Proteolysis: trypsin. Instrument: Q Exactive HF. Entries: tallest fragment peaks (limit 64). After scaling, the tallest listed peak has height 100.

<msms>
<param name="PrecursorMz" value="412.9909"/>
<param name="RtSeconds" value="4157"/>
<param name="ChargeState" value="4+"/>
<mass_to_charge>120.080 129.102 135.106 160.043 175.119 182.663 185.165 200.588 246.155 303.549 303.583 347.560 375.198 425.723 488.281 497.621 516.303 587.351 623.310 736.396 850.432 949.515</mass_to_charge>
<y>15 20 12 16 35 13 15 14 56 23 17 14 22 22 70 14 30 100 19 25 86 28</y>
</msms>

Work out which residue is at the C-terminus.
R, that is, arginine.

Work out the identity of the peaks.
ion	m/z
y1	175.12
y2	246.16
y3	375.20
y4	488.28
y5	587.35
b6	623.31
b7	736.40
b8	850.43
b8++	425.72
b9	949.52

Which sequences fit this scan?
- LLHDSGLNVIVLEAR (confidence 99%)

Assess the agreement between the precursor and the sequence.
Since the calculated m/z is 412.9900, the error works out to +2.2 ppm.

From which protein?
Amine oxidase [flavin-containing] B (MAOB, P56560), residues 22 to 36.